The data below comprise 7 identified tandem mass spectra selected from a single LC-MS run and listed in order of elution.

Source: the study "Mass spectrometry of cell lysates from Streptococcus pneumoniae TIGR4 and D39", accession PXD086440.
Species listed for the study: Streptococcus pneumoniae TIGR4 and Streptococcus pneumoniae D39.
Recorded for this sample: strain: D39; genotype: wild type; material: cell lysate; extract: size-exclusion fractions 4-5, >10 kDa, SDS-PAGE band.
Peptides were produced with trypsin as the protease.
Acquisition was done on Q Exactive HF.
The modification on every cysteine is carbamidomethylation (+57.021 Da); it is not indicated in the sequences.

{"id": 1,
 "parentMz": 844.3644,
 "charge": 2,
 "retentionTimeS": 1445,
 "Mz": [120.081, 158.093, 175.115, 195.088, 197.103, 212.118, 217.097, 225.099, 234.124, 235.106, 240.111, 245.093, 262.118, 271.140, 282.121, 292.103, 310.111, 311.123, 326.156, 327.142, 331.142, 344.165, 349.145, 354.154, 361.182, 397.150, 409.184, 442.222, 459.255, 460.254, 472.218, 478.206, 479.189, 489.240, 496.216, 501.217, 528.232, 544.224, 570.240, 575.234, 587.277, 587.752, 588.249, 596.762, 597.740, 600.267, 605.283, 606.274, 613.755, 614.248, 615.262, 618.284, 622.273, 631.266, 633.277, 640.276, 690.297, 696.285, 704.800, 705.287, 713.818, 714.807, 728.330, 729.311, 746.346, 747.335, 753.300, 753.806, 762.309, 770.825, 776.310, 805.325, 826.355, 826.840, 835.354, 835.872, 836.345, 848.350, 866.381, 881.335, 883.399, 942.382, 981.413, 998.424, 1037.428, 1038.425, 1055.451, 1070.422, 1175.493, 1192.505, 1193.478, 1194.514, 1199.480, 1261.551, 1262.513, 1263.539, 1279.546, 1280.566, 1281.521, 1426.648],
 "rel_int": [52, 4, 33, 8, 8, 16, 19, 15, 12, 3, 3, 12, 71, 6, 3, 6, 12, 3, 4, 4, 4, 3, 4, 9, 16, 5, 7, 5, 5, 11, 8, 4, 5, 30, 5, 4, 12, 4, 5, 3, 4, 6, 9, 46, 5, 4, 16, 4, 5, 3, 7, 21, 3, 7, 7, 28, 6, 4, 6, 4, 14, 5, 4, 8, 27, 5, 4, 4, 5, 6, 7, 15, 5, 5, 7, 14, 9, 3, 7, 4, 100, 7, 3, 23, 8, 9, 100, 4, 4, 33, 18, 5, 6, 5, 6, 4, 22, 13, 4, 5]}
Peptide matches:
- FNFSHGDHQEQGER (99%)
Peak annotations: 120.081 is Imm-F; 158.093 is y1-NH3; 195.088 is int HG; 197.103 is int SH-CO; 217.097 is int FS-H2O; 225.099 is int SH; 234.124 is a2; 235.106 is int FS; 245.093 is b2-NH3; 262.118 is b2; 282.121 is int SHG; 361.182 is y3; 409.184 is b3; 472.218 is y4-NH3; 478.206 is b4-H2O; 479.189 is b4-NH3; 489.240 is y4; 496.216 is b4; 528.232 is y9^2+; 587.752 is y10-H2O^2+; 588.249 is y10-NH3^2+; 596.762 is y10^2+; 600.267 is y5-H2O; 605.283 is a5; 615.262 is b5-H2O; 618.284 is y5; 631.266 is y11-H2O^2+; 633.277 is b5; 640.276 is y11^2+; 690.297 is b6; 704.800 is y12-H2O^2+; 705.287 is y12-NH3^2+; 713.818 is y12^2+; 728.330 is y6-H2O; 729.311 is y6-NH3; 746.346 is y6; 762.309 is y13-NH3^2+; 770.825 is y13^2+; 805.325 is b7; 835.354 is precursor-H2O^2+; 866.381 is y7-NH3; 883.399 is y7; 942.382 is b8; 981.413 is y8-NH3; 998.424 is y8; 1037.428 is y9-H2O; 1038.425 is y9-NH3; 1055.451 is y9; 1175.493 is y10-NH3; 1192.505 is y10; 1199.480 is b10; 1262.513 is y11-NH3; 1279.546 is y11

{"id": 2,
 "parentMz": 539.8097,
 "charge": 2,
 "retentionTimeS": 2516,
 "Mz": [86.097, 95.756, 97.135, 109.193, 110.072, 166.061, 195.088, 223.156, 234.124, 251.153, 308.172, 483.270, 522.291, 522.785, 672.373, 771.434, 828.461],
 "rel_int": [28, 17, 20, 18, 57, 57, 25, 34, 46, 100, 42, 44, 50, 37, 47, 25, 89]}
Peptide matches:
- LHGVGIAQQR (90%)
Peak annotations: 86.097 is Imm-L/I; 110.072 is Imm-H; 195.088 is int HG; 223.156 is a2; 251.153 is b2; 308.172 is b3; 483.270 is y9^2+; 672.373 is y6; 771.434 is y7; 828.461 is y8

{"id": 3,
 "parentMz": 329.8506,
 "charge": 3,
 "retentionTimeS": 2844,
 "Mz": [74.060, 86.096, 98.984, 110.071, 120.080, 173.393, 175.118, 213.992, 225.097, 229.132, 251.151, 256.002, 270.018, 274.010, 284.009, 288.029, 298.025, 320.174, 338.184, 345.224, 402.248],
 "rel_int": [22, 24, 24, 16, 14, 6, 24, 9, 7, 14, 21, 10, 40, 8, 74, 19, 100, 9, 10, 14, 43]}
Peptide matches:
- LHSFTGGLR (99%)
Peak annotations: 74.060 is Imm-T; 86.096 is Imm-L/I; 110.071 is Imm-H; 120.080 is Imm-F; 175.118 is y1; 251.151 is b2; 320.174 is b3-H2O; 338.184 is b3; 345.224 is y3; 402.248 is y4

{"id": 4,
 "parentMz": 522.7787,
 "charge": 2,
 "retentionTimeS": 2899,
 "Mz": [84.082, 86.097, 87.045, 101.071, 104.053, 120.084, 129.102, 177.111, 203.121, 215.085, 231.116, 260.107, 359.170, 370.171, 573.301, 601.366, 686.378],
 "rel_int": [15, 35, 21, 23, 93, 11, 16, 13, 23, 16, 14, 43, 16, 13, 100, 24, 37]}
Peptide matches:
- GAMVLPNGTGK (90%)
Peak annotations: 84.082 is Imm-K-NH3; 86.097 is Imm-L/I; 101.071 is a2; 104.053 is Imm-M; 129.102 is y1-H2O; 203.121 is int MV-CO; 231.116 is int MV; 260.107 is b3; 359.170 is b4; 370.171 is int PNGT; 573.301 is y6; 686.378 is y7

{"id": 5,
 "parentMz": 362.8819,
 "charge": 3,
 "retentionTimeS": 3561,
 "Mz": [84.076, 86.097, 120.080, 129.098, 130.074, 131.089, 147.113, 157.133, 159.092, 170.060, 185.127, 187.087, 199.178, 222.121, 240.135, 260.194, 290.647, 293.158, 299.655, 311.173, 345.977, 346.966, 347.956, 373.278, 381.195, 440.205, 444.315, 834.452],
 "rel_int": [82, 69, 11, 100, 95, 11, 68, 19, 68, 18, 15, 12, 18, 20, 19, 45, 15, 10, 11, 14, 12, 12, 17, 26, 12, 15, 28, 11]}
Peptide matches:
- QKAEWALLK (99%)
Peak annotations: 86.097 is Imm-L/I; 120.080 is b2-H2O^2+; 147.113 is y1; 157.133 is int AL-CO; 159.092 is Imm-W; 185.127 is int AL; 240.135 is b2-NH3; 260.194 is y2; 311.173 is b3-NH3; 373.278 is y3; 444.315 is y4

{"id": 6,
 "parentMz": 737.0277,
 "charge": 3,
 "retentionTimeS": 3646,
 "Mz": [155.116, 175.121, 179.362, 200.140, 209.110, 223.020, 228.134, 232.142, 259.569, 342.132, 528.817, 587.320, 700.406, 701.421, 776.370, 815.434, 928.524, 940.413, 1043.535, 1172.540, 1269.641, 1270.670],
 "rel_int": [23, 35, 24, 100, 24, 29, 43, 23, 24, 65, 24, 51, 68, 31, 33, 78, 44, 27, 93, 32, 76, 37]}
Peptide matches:
- NIAAHQASM(ox)PEDLDLNQIGR (90%)
Peak annotations: 175.121 is y1; 200.140 is a2; 228.134 is b2; 232.142 is y2; 342.132 is int PED; 587.320 is y5; 700.406 is y6; 776.370 is b8-NH3; 815.434 is y7; 928.524 is y8; 940.413 is b9; 1043.535 is y9; 1269.641 is y11

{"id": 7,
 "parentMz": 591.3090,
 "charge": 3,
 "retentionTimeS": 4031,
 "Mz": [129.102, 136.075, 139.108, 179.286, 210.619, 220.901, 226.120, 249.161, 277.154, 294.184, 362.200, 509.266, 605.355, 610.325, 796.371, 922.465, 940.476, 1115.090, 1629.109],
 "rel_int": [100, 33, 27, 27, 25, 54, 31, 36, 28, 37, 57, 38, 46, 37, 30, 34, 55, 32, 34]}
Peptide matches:
- KVYTLIEEGETFGASK (90%)
Peak annotations: 129.102 is y1-H2O; 136.075 is Imm-Y; 294.184 is b5-H2O^2+; 362.200 is y4; 509.266 is y5; 605.355 is b5; 610.325 is y6; 796.371 is y8